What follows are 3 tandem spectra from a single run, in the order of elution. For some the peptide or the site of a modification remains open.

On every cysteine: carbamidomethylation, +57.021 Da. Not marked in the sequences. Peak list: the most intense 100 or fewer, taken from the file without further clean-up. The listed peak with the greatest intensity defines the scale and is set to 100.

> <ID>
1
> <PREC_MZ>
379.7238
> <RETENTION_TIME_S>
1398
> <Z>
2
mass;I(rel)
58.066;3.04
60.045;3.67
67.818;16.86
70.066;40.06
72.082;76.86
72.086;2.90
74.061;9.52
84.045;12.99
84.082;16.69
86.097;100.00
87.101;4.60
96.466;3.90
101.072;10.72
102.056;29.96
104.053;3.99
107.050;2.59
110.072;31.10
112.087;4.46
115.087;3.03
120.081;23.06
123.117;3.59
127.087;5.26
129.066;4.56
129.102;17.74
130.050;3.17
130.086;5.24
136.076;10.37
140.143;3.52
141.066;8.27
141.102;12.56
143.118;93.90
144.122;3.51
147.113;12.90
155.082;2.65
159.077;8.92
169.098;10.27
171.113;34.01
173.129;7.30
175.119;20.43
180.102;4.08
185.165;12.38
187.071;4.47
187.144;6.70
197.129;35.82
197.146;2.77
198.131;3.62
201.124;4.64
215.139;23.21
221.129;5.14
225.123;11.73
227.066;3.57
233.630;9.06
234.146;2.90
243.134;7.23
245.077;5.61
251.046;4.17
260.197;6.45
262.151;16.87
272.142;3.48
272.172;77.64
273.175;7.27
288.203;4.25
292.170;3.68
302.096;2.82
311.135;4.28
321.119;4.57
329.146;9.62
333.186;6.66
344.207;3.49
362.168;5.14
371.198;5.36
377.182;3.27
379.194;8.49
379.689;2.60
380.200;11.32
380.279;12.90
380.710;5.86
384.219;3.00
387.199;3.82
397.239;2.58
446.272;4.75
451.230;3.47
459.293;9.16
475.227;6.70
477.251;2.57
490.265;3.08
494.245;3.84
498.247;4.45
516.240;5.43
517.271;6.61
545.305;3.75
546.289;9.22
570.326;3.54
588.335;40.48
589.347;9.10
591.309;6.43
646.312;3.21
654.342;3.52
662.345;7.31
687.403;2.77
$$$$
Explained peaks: y1 147.11, y2 260.20, y4 459.29, y5 588.34, y6 687.40, y6^2 344.21, b2 171.11, y1-18 129.10, y1-17 130.09, y5-18 570.33, a2 143.12, EAQ-18 internal 311.14, EAQ internal 329.15, imm. V 72.08, imm. E-18 84.05, imm. K-17 84.08, imm. L/I 86.10, imm. Q 101.07, imm. E 102.06, imm. L/I isotope 87.10, a2 isotope 144.12
Suggested sequence: AVEAQIK [90%]
Matched intensity: 43% | Protein: Reticulon-like protein (WBGene00103713, A0A2A6CRC2) | Location: 701-707 | Residues the ladder does not order: A4-Q5

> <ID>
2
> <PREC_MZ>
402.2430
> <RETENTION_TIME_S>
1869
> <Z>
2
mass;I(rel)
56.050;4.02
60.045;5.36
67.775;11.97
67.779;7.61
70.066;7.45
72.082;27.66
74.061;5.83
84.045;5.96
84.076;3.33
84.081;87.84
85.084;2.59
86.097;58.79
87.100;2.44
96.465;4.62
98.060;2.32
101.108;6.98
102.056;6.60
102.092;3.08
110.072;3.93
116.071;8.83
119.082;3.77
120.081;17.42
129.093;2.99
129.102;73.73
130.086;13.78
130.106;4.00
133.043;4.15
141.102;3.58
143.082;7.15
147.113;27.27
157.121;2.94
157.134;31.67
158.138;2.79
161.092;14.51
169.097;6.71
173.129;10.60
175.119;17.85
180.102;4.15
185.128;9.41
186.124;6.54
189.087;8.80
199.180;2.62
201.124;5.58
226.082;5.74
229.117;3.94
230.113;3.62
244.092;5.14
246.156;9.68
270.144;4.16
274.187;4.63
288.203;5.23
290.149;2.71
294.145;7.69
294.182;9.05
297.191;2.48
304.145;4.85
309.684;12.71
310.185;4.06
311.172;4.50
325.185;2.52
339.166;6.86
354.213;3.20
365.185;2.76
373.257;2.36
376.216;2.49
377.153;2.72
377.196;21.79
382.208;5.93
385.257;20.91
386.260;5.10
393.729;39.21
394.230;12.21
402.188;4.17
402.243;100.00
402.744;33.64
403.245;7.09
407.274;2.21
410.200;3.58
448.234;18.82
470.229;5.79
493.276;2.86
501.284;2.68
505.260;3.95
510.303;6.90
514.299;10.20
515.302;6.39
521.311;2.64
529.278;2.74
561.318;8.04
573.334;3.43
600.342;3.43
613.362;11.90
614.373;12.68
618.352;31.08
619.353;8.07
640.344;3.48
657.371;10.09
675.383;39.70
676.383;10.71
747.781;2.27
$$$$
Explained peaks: y1 147.11, y2 294.18, y5 521.31, y6^2 309.68, y7 675.38, b2 186.12, b6 510.30, b7 657.37, y1-18 129.10, y1-17 130.09, b2-17 169.10, b6-17 493.28, b7-17 640.34, a1 101.11, p-17^2 393.73, p^2 402.24, PGGI internal 325.19, imm. P 70.07, imm. K-17 84.08, imm. L/I 86.10, imm. F 120.08, imm. K-17 isotope 85.08, imm. L/I isotope 87.10, y1-18 isotope 130.11, y6^2 isotope 310.19, p-17^2 isotope 394.23, p^2 isotope 402.74, p^2 2nd isotope 403.25, y7 isotope 676.38
Suggested sequence: KGPGGIFK [70%]

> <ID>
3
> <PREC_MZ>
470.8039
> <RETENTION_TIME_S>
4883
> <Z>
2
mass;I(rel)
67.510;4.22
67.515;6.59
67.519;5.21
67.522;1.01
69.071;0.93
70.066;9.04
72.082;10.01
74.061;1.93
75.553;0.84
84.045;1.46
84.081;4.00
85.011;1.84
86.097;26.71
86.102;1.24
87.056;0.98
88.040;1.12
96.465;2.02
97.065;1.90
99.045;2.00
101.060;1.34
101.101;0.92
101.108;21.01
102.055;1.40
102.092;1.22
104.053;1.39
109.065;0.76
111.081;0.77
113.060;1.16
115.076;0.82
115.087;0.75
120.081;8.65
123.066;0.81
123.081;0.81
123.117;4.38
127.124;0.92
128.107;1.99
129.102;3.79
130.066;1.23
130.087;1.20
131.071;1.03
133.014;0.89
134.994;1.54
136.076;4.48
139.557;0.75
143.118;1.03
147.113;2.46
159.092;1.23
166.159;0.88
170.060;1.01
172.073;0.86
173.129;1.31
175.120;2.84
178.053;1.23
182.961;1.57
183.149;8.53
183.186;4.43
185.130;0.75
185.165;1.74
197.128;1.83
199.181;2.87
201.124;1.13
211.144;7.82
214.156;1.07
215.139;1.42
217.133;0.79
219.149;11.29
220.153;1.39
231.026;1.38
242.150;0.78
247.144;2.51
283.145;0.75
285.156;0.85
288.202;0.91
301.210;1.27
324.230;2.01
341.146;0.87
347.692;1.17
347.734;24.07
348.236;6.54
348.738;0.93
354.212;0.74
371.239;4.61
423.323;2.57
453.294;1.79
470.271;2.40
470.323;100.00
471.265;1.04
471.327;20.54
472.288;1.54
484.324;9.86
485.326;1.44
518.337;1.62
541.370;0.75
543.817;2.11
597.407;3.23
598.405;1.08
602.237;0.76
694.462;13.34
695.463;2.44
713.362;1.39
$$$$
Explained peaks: y1 175.12, y3 371.24, y4 484.32, y5 597.41, y6 694.46, y6^2 347.73, b2 247.14, y3-17 354.21, a2 219.15, PI-28 internal 183.15, VP internal 197.13, PI internal 211.14, PIL internal 324.23, imm. P 70.07, imm. V 72.08, imm. L/I 86.10, imm. F 120.08, a2 isotope 220.15, y6^2 isotope 348.24, y6^2 2nd isotope 348.74, y4 isotope 485.33, y5 isotope 598.41, y6 isotope 695.46
Suggested sequence: FVPILPVR [70%]

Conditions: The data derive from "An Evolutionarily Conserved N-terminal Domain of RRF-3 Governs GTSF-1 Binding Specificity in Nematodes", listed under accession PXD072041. Species in the dataset: Caenorhabditis briggsae and Pristionchus pacificus. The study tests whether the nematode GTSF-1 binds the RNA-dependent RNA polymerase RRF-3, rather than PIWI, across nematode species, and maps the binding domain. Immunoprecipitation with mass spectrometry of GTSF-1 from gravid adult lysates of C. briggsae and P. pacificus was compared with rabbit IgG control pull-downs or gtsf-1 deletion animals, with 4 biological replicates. Experimental condition: material: whole animals (gravid adults); genotype: wild type; treatment: IgG control (rabbit IgG); time: adult; extract: immunoprecipitation. Enzyme used for proteolysis: trypsin. Precursors were fragmented using HCD; instrument: Q Exactive Plus.